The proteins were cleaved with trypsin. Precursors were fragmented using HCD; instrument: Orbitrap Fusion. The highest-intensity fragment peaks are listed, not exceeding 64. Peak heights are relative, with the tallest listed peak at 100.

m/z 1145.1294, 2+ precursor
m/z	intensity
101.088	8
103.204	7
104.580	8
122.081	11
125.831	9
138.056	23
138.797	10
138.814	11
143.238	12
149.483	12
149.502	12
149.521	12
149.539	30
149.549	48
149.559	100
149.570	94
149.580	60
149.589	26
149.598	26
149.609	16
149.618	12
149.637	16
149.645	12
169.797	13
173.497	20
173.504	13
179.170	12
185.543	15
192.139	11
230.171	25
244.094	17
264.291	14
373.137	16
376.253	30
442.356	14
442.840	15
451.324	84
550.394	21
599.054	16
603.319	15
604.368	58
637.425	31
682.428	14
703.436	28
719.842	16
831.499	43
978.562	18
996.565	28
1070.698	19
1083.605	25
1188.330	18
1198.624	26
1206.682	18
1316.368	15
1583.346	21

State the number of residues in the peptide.
16 residues in total.

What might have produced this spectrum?
1. [+304.2071]-ALDVQFLDSGNSTSVK[+304.2071] (high, 99%)

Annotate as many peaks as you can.
ion	m/z
y1	451.324
y2	550.394
y3	637.425
y7	996.565
y8	1083.605
y9	1198.624
b1	376.253
b3	604.368
b4	703.436
b5	831.499
b6	978.562
b8	1206.682